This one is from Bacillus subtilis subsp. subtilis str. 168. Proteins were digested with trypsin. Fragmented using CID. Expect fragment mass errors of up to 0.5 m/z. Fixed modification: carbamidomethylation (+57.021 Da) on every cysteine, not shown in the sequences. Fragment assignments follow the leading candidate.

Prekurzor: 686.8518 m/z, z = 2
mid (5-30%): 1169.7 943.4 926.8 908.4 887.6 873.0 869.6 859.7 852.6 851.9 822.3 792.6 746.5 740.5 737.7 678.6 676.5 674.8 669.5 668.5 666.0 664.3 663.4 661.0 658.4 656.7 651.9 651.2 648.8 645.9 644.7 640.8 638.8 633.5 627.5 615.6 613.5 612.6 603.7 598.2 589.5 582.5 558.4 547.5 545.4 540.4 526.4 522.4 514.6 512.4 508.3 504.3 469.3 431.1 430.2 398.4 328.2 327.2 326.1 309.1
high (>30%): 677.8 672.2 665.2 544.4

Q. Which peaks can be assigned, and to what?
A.
- y4+, 504.3
- y5+, 633.5
- y6+, 746.5
- y7+, 859.7
- y10+, 1169.7
- b5+, 627.5
- b6+, 740.5
- b7+, 869.6
- b3-NH3+, 398.4
- b7-NH3+, 852.6
- precursor-H2O++, 677.8

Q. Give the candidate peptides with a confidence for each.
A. (carb)-CNPVLLEPIM(ox)K
Assignment confidence: probable

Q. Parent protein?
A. Elongation factor G (fusA, P80868), residues 595 to 605.

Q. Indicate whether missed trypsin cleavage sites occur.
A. No, none.

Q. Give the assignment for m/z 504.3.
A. m/z 504.3 corresponds to y4+, i.e. the last 4 residues (PIMK), charge 1+.